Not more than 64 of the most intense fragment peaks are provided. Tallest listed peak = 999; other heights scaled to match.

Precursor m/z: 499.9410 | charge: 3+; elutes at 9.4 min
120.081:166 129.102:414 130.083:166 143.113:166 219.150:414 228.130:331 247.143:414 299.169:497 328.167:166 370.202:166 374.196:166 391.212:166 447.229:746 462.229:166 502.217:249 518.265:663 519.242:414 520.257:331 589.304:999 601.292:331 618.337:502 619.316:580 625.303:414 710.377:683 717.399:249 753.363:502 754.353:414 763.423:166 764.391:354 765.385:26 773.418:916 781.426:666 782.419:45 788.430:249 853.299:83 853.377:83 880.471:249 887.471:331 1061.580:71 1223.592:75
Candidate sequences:
  KFDQVVANASYKK [90%]
Precursor error: +1.6 ppm
Explained intensity: 27%
Neutral mass: 1496.801 Da
Order not shown by the fragments: K1-V5, N8-Y11
Peaks accounted for:
* 710.377 = y6
* 781.426 = y7
* 391.212 = y7(2+)
* 880.471 = y8
* 717.399 = b6
* 788.430 = b7
* 1223.592 = b11
* 129.102 = y1-H2O
* 763.423 = y7-H2O
* 764.391 = y7-NH3
* 601.292 = b5-NH3
* 120.081 = imm. F
Likely also present: LNALAAGTNR (2+, m/z 500.78): b3 299.169, y4 447.229, y5 518.265, y6 589.304, y8 773.418, y9 887.471

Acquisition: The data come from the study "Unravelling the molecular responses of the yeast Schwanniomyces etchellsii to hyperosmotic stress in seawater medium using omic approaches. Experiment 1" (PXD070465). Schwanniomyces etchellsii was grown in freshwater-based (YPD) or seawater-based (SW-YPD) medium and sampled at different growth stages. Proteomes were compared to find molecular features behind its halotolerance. Recorded for this sample: organism: Schwanniomyces etchellsii; strain: CECT 11406; material: yeast cells. The digest was prepared with trypsin. Note that the instrument was TripleTOF 6600+.